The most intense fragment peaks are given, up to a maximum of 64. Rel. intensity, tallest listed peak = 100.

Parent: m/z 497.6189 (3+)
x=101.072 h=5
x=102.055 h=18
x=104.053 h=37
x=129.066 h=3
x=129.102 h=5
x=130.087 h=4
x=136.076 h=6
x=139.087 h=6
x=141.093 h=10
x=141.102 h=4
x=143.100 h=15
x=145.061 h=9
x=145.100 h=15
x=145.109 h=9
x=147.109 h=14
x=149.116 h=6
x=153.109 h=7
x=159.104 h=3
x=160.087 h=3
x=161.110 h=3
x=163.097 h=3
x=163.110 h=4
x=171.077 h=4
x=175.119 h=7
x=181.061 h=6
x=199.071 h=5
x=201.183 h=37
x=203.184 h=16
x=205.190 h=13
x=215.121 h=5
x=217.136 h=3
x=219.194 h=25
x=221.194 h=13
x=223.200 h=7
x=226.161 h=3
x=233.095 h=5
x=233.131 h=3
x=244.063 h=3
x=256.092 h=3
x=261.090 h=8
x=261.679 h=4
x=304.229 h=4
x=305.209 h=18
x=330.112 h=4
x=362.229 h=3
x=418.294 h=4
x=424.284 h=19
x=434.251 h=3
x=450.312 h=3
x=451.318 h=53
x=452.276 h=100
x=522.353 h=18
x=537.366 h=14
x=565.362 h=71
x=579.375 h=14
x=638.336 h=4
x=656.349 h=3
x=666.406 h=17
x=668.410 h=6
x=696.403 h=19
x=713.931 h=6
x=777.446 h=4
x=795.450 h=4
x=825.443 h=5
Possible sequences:
1. [+304.2054]-FIMESGAK[+304.2054] | almost certain, 99%
Modifications: an iTRAQ 8-plex tag on the N-terminus and an iTRAQ 8-plex tag on K8
Calculated monoisotopic mass: 1489.8424 Da
Bonds covered: 7 of 7
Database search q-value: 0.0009
Residues the ladder does not order: none
Peak labels:
- 101.072: internal-GA-CO
- 102.055: Imm-E
- 104.053: Imm-M
- 129.066: internal-GA
- 145.061: internal-SG
- 226.161: y1²⁺
- 233.095: internal-ME-CO
- 261.090: internal-ME
- 261.679: y2²⁺
- 305.209: cleaved tag
- 424.284: a1
- 451.318: y1
- 452.276: b1
- 522.353: y2
- 537.366: a2
- 565.362: b2
- 579.375: y3
- 666.406: y4
- 668.410: a3
- 696.403: b3
- 795.450: y5
- 825.443: b4

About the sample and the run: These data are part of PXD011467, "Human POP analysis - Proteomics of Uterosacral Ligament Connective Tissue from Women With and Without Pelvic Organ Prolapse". Sample source (organism): Homo sapiens. Proteins were proteolysed with trypsin. Instrument: Q Exactive.